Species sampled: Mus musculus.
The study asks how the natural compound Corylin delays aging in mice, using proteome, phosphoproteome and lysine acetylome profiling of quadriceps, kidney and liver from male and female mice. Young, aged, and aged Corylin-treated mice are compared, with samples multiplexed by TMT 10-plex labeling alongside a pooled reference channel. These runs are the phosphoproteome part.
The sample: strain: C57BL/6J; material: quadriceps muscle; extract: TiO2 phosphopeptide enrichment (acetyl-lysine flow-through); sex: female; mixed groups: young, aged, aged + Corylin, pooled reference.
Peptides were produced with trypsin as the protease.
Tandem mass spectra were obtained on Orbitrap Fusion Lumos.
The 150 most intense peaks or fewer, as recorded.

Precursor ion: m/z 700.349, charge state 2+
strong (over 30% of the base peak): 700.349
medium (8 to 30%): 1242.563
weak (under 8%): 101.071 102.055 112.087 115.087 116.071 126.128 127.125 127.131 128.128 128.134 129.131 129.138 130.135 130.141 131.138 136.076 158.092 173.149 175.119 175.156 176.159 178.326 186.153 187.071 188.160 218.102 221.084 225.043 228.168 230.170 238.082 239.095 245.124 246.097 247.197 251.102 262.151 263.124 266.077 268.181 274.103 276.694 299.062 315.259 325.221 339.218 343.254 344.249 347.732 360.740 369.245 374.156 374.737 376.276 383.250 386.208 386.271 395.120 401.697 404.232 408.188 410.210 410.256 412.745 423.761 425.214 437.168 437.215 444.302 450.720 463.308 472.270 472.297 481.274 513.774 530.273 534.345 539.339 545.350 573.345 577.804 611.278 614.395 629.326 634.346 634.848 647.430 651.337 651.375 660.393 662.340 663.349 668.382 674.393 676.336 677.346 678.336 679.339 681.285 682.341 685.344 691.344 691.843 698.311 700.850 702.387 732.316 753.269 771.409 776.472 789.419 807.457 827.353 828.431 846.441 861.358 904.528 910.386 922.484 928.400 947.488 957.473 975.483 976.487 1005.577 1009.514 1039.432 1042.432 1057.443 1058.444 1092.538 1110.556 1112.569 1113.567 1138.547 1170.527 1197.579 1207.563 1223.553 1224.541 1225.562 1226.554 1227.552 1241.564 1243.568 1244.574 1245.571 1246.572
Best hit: (+229.16)-LQ(+0.98)TESGEYSR
Certainty: very high
Molecular formula: C56[13C]4H95N14[15N]O23 | Monoisotopic mass: 1398.6830 Da | Explained intensity: 72% | Cleavages seen: 9 of 9 | Species: Mus musculus | Order not shown by the fragments: none
Peak annotations:
* 700.349 = parent++
* 700.850 = parent++ M+1
* 975.483 = b7+
* 230.170 = tag ion
* 130.135 = reporter
* 691.344 = parent-H2O++
* 127.131 = reporter
* 1057.443 = y9+
* 129.131 = reporter
* 130.141 = reporter
* 928.400 = y8+
* 126.128 = reporter
* 128.134 = reporter
* 175.119 = y1+
* 129.138 = reporter
* 698.311 = y6+
* 702.387 = b4+
* 472.297 = b2+
* 343.254 = b1+
* 425.214 = y3+
* 127.125 = reporter
* 128.128 = reporter
* 846.441 = b6+
* 136.076 = imm Y
* 131.138 = reporter
* 1138.547 = b8+
* 245.124 = y2-NH3+
* 315.259 = a1+
* 947.488 = a7+
* 789.419 = b5+
* 408.188 = y3-NH3+
* 1110.556 = a8+
* 573.345 = b3+
* 158.092 = y1-NH3+
* 827.353 = y7+
* 1039.432 = y9-H2O+
* 262.151 = y2+
* 444.302 = a2+
* 674.393 = a4+
* 691.843 = parent-H2O++ M+1
* 102.055 = imm E
* 611.278 = y5+
* 112.087 = imm R-NH3
* 274.103 = internal-ESG
* 1207.563 = b9-H2O+
* 1058.444 = y9+ M+1
* 828.431 = b6-H2O+
* 957.473 = b7-H2O+
* 771.409 = b5-H2O+
* 545.350 = a3+
* 437.168 = internal-SGEY
* 681.285 = y6-NH3+
* 976.487 = b7+ M+1
* 910.386 = y8-H2O+